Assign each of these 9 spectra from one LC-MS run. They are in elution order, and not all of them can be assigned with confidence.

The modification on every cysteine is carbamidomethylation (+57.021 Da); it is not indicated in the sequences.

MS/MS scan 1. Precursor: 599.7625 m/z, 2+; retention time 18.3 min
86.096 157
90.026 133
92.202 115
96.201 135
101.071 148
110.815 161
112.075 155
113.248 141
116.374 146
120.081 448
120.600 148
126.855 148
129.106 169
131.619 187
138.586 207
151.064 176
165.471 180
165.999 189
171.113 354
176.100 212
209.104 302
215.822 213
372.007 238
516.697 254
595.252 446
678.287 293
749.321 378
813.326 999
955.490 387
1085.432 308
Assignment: IGSQAM[+15.9949]DAM[+31.9898]AR
Chance of being right: 40%
Measured neutral mass: 1197.510 Da
Peaks accounted for:
86.096 157 imm(L/I)
90.026 133 ?
92.202 115 ?
96.201 135 ?
101.071 148 imm(Q)
110.815 161 ?
112.075 155 ?
113.248 141 ?
116.374 146 ?
120.081 448 ?
120.600 148 ?
126.855 148 ?
129.106 169 ?
131.619 187 ?
138.586 207 ?
151.064 176 ?
165.471 180 ?
165.999 189 ?
171.113 354 b2
176.100 212 ?
209.104 302 ?
215.822 213 ?
372.007 238 ?
516.697 254 ?
595.252 446 y5
678.287 293 y6-CH4SO
749.321 378 y7-CH4SO
813.326 999 y7
955.490 387 ?
1085.432 308 y10

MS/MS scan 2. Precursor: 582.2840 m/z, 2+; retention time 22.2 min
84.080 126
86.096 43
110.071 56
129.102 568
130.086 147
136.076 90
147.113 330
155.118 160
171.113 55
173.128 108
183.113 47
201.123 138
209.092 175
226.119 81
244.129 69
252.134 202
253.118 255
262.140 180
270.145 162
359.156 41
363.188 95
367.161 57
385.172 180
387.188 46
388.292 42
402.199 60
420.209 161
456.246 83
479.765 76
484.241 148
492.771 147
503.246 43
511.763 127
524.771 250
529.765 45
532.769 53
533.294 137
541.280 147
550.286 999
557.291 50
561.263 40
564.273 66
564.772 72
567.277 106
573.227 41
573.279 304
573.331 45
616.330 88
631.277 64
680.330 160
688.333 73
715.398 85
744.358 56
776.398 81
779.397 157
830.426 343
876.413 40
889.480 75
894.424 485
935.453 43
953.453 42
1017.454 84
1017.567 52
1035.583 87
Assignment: [+26.0157]-DKDVM[+15.9949]LGTDK
Chance of being right: 90%
Explained intensity: 73%; Measured neutral mass: 1162.553 Da
Peaks accounted for:
84.080 126 imm(K-NH3)
86.096 43 imm(L/I)
110.071 56 ?
129.102 568 y1-H2O
130.086 147 y1-NH3
136.076 90 ?
147.113 330 y1
155.118 160 ?
171.113 55 LG internal
173.128 108 ?
183.113 47 ?
201.123 138 ?
209.092 175 ?
226.119 81 ?
244.129 69 y2-H2O
252.134 202 b2-H2O
253.118 255 b2-NH3
262.140 180 y2
270.145 162 b2
359.156 41 ?
363.188 95 y3
367.161 57 b3-H2O
385.172 180 b3
387.188 46 LGTD internal
388.292 42 ?
402.199 60 y4-H2O
420.209 161 y4
456.246 83 a4
479.765 76 y9-CH4SO++
484.241 148 b4
492.771 147 ?
503.246 43 y9-NH3++
511.763 127 y9++
524.771 250 ?
529.765 45 ?
532.769 53 ?
533.294 137 y5
541.280 147 ?
550.286 999 precursor-CH4SO++
557.291 50 ?
561.263 40 ?
564.273 66 ?
564.772 72 ?
567.277 106 b5-CH4SO
573.227 41 ?
573.279 304 precursor-H2O++
573.331 45 ?
616.330 88 y6-CH4SO
631.277 64 b5
680.330 160 y6
688.333 73 ?
715.398 85 y7-CH4SO
744.358 56 b6
776.398 81 ?
779.397 157 y7
830.426 343 y8-CH4SO
876.413 40 y8-H2O
889.480 75 ?
894.424 485 y8
935.453 43 ?
953.453 42 b9-CH4SO
1017.454 84 b9
1017.567 52 ?
1035.583 87 ?

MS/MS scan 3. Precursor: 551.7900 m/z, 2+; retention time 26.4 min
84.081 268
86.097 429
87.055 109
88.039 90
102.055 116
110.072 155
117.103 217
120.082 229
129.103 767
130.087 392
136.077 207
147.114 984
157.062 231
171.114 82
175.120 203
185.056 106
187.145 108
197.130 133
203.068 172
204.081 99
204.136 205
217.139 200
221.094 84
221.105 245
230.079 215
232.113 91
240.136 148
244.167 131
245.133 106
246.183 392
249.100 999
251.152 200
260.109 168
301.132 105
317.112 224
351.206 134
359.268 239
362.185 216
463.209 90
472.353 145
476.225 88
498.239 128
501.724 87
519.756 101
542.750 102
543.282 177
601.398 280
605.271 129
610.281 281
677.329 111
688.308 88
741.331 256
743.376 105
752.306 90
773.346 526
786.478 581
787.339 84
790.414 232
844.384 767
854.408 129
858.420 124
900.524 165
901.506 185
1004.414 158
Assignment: SN[+0.9840]NGQEIIVK
Chance of being right: 85%
Alternatives: SNN[+0.9840]GQEIIVK (prob. 15%)
These differ only in where the modification sits.
Explained intensity: 38%; Measured neutral mass: 1101.565 Da
Peaks accounted for, taking the likeliest candidate:
84.081 268 imm(K-NH3)
86.097 429 imm(L/I)
87.055 109 imm(N)
88.039 90 ?
102.055 116 imm(E)
110.072 155 ?
117.103 217 ?
120.082 229 ?
129.103 767 y1-H2O
130.087 392 y1-NH3
136.077 207 ?
147.114 984 y1
157.062 231 ?
171.114 82 ?
175.120 203 ?
185.056 106 b2-H2O
187.145 108 ?
197.130 133 ?
203.068 172 b2
204.081 99 ?
204.136 205 ?
217.139 200 ?
221.094 84 ?
221.105 245 ?
230.079 215 ?
232.113 91 ?
240.136 148 ?
244.167 131 ?
245.133 106 ?
246.183 392 y2
249.100 999 ?
251.152 200 ?
260.109 168 ?
301.132 105 ?
317.112 224 b3
351.206 134 ?
359.268 239 y3
362.185 216 ?
463.209 90 ?
472.353 145 y4
476.225 88 ?
498.239 128 ?
501.724 87 ?
519.756 101 ?
542.750 102 ?
543.282 177 precursor-NH3++
601.398 280 y5
605.271 129 ?
610.281 281 ?
677.329 111 ?
688.308 88 ?
741.331 256 ?
743.376 105 ?
752.306 90 ?
773.346 526 ?
786.478 581 y7
787.339 84 ?
790.414 232 ?
844.384 767 ?
854.408 129 ?
858.420 124 ?
900.524 165 y8
901.506 185 ?
1004.414 158 ?

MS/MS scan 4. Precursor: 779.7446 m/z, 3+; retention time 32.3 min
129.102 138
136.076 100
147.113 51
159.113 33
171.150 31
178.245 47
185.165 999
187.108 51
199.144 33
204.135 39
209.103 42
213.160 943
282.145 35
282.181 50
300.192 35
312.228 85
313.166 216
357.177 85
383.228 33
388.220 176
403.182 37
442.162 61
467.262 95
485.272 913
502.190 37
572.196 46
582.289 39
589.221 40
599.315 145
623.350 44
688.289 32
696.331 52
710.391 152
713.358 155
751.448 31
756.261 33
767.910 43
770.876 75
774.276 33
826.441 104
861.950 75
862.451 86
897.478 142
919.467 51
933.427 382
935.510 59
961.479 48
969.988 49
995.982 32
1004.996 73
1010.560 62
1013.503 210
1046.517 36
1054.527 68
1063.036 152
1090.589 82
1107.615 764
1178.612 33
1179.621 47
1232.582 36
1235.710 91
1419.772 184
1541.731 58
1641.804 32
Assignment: VLVSTDGNNW[+15.9949]KPLAINNPPSGK
Chance of being right: 70%
Measured neutral mass: 2336.212 Da
Peaks accounted for:
129.102 138 y1-H2O
136.076 100 ?
147.113 51 y1
159.113 33 ?
171.150 31 ?
178.245 47 ?
185.165 999 a2
187.108 51 y2-NH3
199.144 33 ?
204.135 39 y2
209.103 42 ?
213.160 943 b2
282.145 35 PPS internal
282.181 50 PLA internal
300.192 35 LVS internal
312.228 85 b3
313.166 216 ?
357.177 85 ?
383.228 33 ?
388.220 176 y4
403.182 37 VSTD internal
442.162 61 ?
467.262 95 y5-H2O
485.272 913 y5
502.190 37 ?
572.196 46 ?
582.289 39 y6-NH3
589.221 40 ?
599.315 145 y6
623.350 44 PLAINN internal
688.289 32 ?
696.331 52 y7-NH3
710.391 152 y13-H2O++
713.358 155 y7
751.448 31 ?
756.261 33 ?
767.910 43 y14-NH3++
770.876 75 ?
774.276 33 ?
826.441 104 y8
861.950 75 y16++
862.451 86 y16++ isotope
897.478 142 y9
919.467 51 y17++
933.427 382 ?
935.510 59 ?
961.479 48 y18-NH3++
969.988 49 y18++
995.982 32 ?
1004.996 73 y19-NH3++
1010.560 62 y10
1013.503 210 y19++
1046.517 36 ?
1054.527 68 y20-NH3++
1063.036 152 y20++
1090.589 82 y11-NH3
1107.615 764 y11
1178.612 33 ?
1179.621 47 ?
1232.582 36 ?
1235.710 91 y12
1419.772 184 y13-H2O
1541.731 58 ?
1641.804 32 ?

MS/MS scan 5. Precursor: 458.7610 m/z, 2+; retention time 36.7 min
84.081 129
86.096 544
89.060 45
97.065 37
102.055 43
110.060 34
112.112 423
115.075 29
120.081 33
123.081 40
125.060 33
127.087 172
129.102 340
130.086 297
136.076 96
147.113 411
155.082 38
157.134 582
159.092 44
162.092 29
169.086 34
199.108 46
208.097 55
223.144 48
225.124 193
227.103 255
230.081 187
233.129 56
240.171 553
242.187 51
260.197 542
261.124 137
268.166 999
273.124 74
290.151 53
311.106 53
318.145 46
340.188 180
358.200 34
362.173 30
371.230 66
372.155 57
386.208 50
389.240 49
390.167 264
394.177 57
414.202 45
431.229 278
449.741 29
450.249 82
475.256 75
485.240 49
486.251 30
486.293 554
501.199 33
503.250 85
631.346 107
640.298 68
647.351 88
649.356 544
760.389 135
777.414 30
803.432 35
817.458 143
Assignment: [+26.0157]-IQYPELK
Chance of being right: 85%
Explained intensity: 75%; Measured neutral mass: 915.507 Da
Peaks accounted for:
84.081 129 imm(K-NH3)
86.096 544 imm(L/I)
89.060 45 ?
97.065 37 ?
102.055 43 imm(E)
110.060 34 ?
112.112 423 a1
115.075 29 ?
120.081 33 ?
123.081 40 ?
125.060 33 ?
127.087 172 ?
129.102 340 y1-H2O
130.086 297 y1-NH3
136.076 96 imm(Y)
147.113 411 y1
155.082 38 ?
157.134 582 ?
159.092 44 ?
162.092 29 ?
169.086 34 ?
199.108 46 PE-CO internal
208.097 55 ?
223.144 48 ?
225.124 193 ?
227.103 255 PE internal
230.081 187 ?
233.129 56 YP-CO internal
240.171 553 a2
242.187 51 y2-H2O
260.197 542 y2
261.124 137 YP internal
268.166 999 b2
273.124 74 ?
290.151 53 ?
311.106 53 ?
318.145 46 ?
340.188 180 PEL internal
358.200 34 ?
362.173 30 ?
371.230 66 y3-H2O
372.155 57 YPE-H2O internal
386.208 50 ?
389.240 49 y3
390.167 264 YPE internal
394.177 57 ?
414.202 45 b3-NH3
431.229 278 b3
449.741 29 ?
450.249 82 precursor-NH3++
475.256 75 ?
485.240 49 ?
486.251 30 ?
486.293 554 y4
501.199 33 ?
503.250 85 YPEL internal
631.346 107 y5-H2O
640.298 68 b5-NH3
647.351 88 ?
649.356 544 y5
760.389 135 y6-NH3
777.414 30 y6
803.432 35 ?
817.458 143 ?

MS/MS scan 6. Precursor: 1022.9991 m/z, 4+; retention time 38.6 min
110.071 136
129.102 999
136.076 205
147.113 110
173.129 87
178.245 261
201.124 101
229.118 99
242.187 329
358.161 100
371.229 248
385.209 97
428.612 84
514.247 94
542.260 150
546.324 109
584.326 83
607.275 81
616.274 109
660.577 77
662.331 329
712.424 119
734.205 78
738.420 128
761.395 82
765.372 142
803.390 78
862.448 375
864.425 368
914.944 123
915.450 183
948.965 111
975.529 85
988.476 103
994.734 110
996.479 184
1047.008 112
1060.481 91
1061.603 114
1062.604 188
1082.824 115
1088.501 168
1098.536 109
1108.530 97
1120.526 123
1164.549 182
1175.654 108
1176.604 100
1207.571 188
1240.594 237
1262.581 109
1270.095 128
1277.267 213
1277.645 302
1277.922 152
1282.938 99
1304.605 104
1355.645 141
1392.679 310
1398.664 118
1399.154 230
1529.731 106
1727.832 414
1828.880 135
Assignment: LKEVELISENHSTATDEVTYTPTHDTSNITVGEMVAR as its M+1 isotope
Chance of being right: 98%
Explained intensity: 53%; Measured neutral mass: 4087.967 Da (M+1 peak)
Peaks accounted for:
110.071 136 imm(H)
129.102 999 ?
136.076 205 imm(Y)
147.113 110 ?
173.129 87 IS-CO internal
178.245 261 ?
201.124 101 IS internal
229.118 99 EV internal
242.187 329 b2
358.161 100 EVE internal
371.229 248 b3
385.209 97 ?
428.612 84 ?
514.247 94 ?
542.260 150 ?
546.324 109 ?
584.326 83 ?
607.275 81 ?
616.274 109 ?
660.577 77 ?
662.331 329 y6
712.424 119 b6
734.205 78 ?
738.420 128 ?
761.395 82 y7
765.372 142 y14++
803.390 78 ?
862.448 375 y8
864.425 368 y16++
914.944 123 y17++
915.450 183 y17++ isotope
948.965 111 b17++
975.529 85 y9
988.476 103 ?
994.734 110 ?
996.479 184 y18++
1047.008 112 y19++
1060.481 91 ?
1061.603 114 ?
1062.604 188 ?
1082.824 115 ?
1088.501 168 y30+++
1098.536 109 ?
1108.530 97 ?
1120.526 123 ?
1164.549 182 ?
1175.654 108 ?
1176.604 100 y11
1207.571 188 ?
1240.594 237 ?
1262.581 109 ?
1270.095 128 ?
1277.267 213 ?
1277.645 302 y12
1277.922 152 ?
1282.938 99 y35+++
1304.605 104 y24++
1355.645 141 ?
1392.679 310 y13
1398.664 118 y26++
1399.154 230 y26++ isotope
1529.731 106 y14
1727.832 414 y16
1828.880 135 y17

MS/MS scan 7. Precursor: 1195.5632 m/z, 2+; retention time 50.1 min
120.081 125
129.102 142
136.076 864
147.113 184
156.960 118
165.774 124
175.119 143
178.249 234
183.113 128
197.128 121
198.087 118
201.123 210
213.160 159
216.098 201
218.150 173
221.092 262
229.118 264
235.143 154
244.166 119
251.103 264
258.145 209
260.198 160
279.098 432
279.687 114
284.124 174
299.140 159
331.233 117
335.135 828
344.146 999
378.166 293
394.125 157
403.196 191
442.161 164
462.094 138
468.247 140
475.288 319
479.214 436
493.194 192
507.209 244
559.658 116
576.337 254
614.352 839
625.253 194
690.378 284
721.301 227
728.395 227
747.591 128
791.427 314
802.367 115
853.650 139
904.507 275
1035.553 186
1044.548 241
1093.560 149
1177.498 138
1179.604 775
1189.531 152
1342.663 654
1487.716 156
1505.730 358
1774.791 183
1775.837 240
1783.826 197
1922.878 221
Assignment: LDDYVDYYYGSMLTNTSQIK as its M+1 isotope
Chance of being right: 90%
Explained intensity: 59%; Measured neutral mass: 2389.112 Da (M+1 peak)
Peaks accounted for:
120.081 125 ?
129.102 142 y1-H2O
136.076 864 imm(Y)
147.113 184 y1
156.960 118 ?
165.774 124 ?
175.119 143 ?
178.249 234 ?
183.113 128 ?
197.128 121 ?
198.087 118 TN-H2O internal
201.123 210 a2
213.160 159 ?
216.098 201 TN internal
218.150 173 ?
221.092 262 YG internal
229.118 264 b2
235.143 154 ?
244.166 119 ?
251.103 264 DY-CO internal
258.145 209 ?
260.198 160 y2
279.098 432 DY internal
279.687 114 ?
284.124 174 ?
299.140 159 ?
331.233 117 ?
335.135 828 ?
344.146 999 b3
378.166 293 DYV internal
394.125 157 DDY internal
403.196 191 ?
442.161 164 DYY internal
462.094 138 ?
468.247 140 ?
475.288 319 y4
479.214 436 a4
493.194 192 DDYV internal
507.209 244 b4
559.658 116 ?
576.337 254 y5
614.352 839 ?
625.253 194 ?
690.378 284 y6
721.301 227 b6
728.395 227 ?
747.591 128 ?
791.427 314 y7
802.367 115 ?
853.650 139 ?
904.507 275 y8
1035.553 186 y9
1044.548 241 ?
1093.560 149 ?
1177.498 138 ?
1179.604 775 y11
1189.531 152 ?
1342.663 654 y12
1487.716 156 y13-H2O
1505.730 358 y13
1774.791 183 ?
1775.837 240 ?
1783.826 197 y15
1922.878 221 ?

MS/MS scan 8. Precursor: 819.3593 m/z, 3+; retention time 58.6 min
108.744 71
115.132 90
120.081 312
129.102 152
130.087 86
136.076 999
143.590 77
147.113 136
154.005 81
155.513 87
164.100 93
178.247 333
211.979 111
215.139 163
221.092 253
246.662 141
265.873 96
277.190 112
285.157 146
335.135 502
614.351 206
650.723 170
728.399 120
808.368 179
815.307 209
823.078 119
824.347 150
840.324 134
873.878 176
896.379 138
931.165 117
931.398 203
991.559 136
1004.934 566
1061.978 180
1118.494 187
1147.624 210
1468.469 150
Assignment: YGNLFDMYEEITDVNPGELAK, carrying a calcium ion in place of two protons (+37.947 Da) at an undetermined site
Chance of being right: 40%
Measured neutral mass: 2455.056 Da
Peaks accounted for:
108.744 71 ?
115.132 90 ?
120.081 312 imm(F)
129.102 152 y1-H2O
130.087 86 y1-NH3
136.076 999 imm(Y)
143.590 77 ?
147.113 136 y1
154.005 81 ?
155.513 87 ?
164.100 93 ?
178.247 333 ?
211.979 111 ?
215.139 163 IT internal
221.092 253 b2
246.662 141 ?
265.873 96 ?
277.190 112 ?
285.157 146 GNL internal
335.135 502 b3
614.351 206 y6
650.723 170 ?
728.399 120 y7
808.368 179 y14++
815.307 209 ?
823.078 119 ?
824.347 150 ?
840.324 134 ?
873.878 176 y15++
896.379 138 ?
931.165 117 ?
931.398 203 y16++
991.559 136 ?
1004.934 566 y17++
1061.978 180 ?
1118.494 187 y19++
1147.624 210 ?
1468.469 150 ?

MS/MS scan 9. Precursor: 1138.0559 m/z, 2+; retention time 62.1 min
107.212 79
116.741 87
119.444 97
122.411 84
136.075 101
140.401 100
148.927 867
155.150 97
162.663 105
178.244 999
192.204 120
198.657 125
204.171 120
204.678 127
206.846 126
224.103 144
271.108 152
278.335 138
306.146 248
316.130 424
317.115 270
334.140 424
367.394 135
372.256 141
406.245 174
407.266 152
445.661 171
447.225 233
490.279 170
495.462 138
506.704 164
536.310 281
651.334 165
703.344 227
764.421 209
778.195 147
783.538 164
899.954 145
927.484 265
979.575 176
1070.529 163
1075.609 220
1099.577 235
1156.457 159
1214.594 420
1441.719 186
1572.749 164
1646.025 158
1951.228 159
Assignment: [+42.0106]-QYLQQMNIDTAYIDEFIK
Chance of being right: 80%
Measured neutral mass: 2274.097 Da
Peaks accounted for:
107.212 79 ?
116.741 87 ?
119.444 97 ?
122.411 84 ?
136.075 101 imm(Y)
140.401 100 ?
148.927 867 ?
155.150 97 ?
162.663 105 ?
178.244 999 ?
192.204 120 ?
198.657 125 ?
204.171 120 ?
204.678 127 ?
206.846 126 ?
224.103 144 ?
271.108 152 ?
278.335 138 ?
306.146 248 a2
316.130 424 b2-H2O
317.115 270 b2-NH3
334.140 424 b2
367.394 135 ?
372.256 141 ?
406.245 174 ?
407.266 152 y3
445.661 171 ?
447.225 233 b3
490.279 170 ?
495.462 138 ?
506.704 164 ?
536.310 281 y4
651.334 165 y5
703.344 227 b5
764.421 209 y6
778.195 147 ?
783.538 164 ?
899.954 145 ?
927.484 265 y7
979.575 176 ?
1070.529 163 ?
1075.609 220 ?
1099.577 235 y9
1156.457 159 ?
1214.594 420 y10
1441.719 186 y12
1572.749 164 y13
1646.025 158 ?
1951.228 159 ?

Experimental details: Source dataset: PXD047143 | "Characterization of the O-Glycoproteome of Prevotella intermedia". In terms of species, the sample is from Prevotella intermedia ATCC 25611 = DSM 20706. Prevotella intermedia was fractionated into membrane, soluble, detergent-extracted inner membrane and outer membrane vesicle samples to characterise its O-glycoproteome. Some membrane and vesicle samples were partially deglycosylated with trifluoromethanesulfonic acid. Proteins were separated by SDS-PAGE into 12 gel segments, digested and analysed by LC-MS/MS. Sample conditions: strain: ATCC 25611. The sample was digested using trypsin. Which instrument? Orbitrap Fusion Lumos.